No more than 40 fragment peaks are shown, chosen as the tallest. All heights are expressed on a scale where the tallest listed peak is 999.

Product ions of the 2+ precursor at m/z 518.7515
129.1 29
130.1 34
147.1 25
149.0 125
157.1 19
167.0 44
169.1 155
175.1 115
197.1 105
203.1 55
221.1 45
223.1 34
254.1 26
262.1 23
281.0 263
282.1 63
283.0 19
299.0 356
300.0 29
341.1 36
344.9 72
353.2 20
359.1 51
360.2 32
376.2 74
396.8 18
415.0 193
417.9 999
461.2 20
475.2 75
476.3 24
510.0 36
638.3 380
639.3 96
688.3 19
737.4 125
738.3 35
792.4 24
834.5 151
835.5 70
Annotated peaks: 147.1 (y1) | 262.1 (y2) | 376.2 (y3) | 475.2 (y4) | 638.3 (y5) | 737.4 (y6) | 834.5 (y7) | 417.9 (y7++) | 203.1 (b2) | 129.1 (y1-H2O) | 130.1 (y1-NH3) | 175.1 (a2) | 476.3 (y4 isotope) | 639.3 (y5 isotope) | 738.3 (y6 isotope) | 835.5 (y7 isotope)
Peptide call: DSPVYVNDK
Probability: 99%
PTMs: none; Formula: C45H69N11O17; Theoretical neutral mass: 1035.4873 Da; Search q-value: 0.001; Measured neutral mass: 1035.488 Da; Residues the ladder does not order: D1-S2

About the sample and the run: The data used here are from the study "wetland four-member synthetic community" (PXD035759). Cell pellets lysed in SDS/DTT buffer at 60 °C, TCA/acetone precipitation, filter-aided sample preparation with Trypsin/LysC digestion; 2D-LC-MS/MS, label-free, on an Orbitrap instrument. Experimental condition: organism: Ruminiclostridium cellulolyticum + Desulfovibrio vulgaris + Methanospirillum hungatei + Methanosaeta concilii; strain: H10 + Hildenborough + JF-1 + GP6; material: cells (quad-culture cell pellet); medium: modified VM medium with 10 g/L cellulose. For digestion, trypsin was used. Fragmentation by HCD; spectra measured on LTQ Orbitrap Elite. Expect fragment mass errors of up to 0.5 m/z.